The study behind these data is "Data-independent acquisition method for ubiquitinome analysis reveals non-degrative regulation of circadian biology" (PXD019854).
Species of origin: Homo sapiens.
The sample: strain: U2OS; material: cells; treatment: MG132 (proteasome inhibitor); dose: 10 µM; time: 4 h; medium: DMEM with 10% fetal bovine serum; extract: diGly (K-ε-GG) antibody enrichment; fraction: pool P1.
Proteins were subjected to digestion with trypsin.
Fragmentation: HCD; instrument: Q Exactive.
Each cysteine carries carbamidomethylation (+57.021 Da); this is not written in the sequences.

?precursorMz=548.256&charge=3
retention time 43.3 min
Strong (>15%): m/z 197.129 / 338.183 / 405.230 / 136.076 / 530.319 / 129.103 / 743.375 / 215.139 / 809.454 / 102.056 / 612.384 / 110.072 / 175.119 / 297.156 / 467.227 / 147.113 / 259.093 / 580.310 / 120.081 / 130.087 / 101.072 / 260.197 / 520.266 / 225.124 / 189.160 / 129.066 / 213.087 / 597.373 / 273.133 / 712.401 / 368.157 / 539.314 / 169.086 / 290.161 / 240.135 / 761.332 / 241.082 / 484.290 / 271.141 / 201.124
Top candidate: GSM(ox)GPM(ox)GPSPDLSHIK (90%)
PTMs: oxidation on M3 and oxidation on M6
Chemical formula: C68H111N19O24S2
Monoisotopic mass: 1641.7491 Da
Explained intensity: 31%
Bond coverage: 6 of 15
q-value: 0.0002
From protein: Collagen and calcium-binding EGF domain-containing protein 1 (CCBE1, Q6UXH8)
Residues: 283-298
Observed mass: 1641.746 Da
Peak identities: y1 at 147.113; y2 at 260.197; y4 at 484.290; y5 at 597.373; y6 at 712.401; y7 at 809.454; y7(2+) at 405.230; y1-H2O at 129.103; y1-NH3 at 130.087; int(LSH) at 338.183; Imm-H at 110.072